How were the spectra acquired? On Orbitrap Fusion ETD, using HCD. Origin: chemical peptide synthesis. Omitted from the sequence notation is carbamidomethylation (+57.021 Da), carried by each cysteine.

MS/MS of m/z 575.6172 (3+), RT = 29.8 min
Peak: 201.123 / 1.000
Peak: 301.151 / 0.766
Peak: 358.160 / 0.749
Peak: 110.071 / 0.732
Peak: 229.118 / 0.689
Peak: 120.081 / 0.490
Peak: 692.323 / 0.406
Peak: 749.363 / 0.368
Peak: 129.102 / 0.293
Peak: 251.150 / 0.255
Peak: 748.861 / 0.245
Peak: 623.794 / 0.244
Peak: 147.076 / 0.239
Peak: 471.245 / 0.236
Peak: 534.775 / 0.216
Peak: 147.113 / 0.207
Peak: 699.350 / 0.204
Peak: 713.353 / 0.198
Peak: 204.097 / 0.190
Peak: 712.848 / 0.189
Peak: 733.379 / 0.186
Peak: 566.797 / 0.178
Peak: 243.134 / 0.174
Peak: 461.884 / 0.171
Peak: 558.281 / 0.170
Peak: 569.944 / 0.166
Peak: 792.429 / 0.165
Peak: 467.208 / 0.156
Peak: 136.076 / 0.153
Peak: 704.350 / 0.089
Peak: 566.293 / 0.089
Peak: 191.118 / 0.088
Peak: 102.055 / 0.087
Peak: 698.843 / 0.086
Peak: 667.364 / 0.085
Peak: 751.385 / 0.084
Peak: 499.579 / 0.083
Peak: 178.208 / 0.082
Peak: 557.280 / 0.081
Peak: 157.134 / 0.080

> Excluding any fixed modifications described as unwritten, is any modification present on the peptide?
No, none to report.

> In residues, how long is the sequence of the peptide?
15 residues long.

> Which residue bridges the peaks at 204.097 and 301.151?
The observed gap, 97.054, agrees with the residue mass of proline (P), 97.053.

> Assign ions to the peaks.
147.076 -> y1, 204.097 -> y2, 301.151 -> y3, 467.208 -> y8++, 623.794 -> y11++, 692.323 -> y12++, 461.884 -> y12+++, 748.861 -> y13++, 499.579 -> y13+++, 229.118 -> b2, 792.429 -> b7, 712.848 -> b12++, 201.123 -> a2, 569.944 -> prec-NH3+++, 251.150 -> internal LH, 102.055 -> E immonium, 110.071 -> H immonium, 713.353 -> b12++ 13C, 749.363 -> y13++ 13C

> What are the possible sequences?
DILHLAEHQETHPGQ
Posterior probability: 99%